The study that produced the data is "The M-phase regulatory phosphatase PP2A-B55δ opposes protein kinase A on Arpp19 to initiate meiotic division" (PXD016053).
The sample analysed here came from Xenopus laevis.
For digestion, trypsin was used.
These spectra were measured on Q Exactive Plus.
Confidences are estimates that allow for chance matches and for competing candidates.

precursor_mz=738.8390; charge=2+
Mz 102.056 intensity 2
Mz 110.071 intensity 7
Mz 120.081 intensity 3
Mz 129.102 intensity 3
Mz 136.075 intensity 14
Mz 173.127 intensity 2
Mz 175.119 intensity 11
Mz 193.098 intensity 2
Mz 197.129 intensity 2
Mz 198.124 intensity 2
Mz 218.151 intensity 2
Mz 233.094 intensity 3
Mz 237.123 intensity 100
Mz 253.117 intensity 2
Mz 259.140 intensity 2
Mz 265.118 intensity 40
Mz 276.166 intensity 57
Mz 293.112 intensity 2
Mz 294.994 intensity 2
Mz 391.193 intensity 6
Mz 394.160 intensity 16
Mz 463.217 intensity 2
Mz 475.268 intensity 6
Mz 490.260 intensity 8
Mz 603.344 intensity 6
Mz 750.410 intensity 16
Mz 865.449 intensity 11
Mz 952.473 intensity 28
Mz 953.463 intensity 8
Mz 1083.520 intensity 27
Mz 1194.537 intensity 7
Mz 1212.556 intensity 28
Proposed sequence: TYEMSDFIVDTR (99%)
PTMs: none
Backbone bonds with an ion: 10 of 11
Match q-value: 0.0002
Measured neutral mass: 1475.663 Da
Order not shown by the fragments: T1-Y2
Peak labels: 237.123 a2+; 276.166 y2+; 265.118 b2+; 1212.556 y10+; 952.473 y8+; 1083.520 y9+; 750.410 y6+; 394.160 b3+; 136.075 immonium Y; 175.119 y1+; 865.449 y7+; 490.260 y4+; 1194.537 y10-H2O+; 391.193 y3+; 603.344 y5+; 120.081 immonium F; 102.056 immonium E; 293.112 YE internal; 463.217 SDFI internal; 259.140 y2-NH3+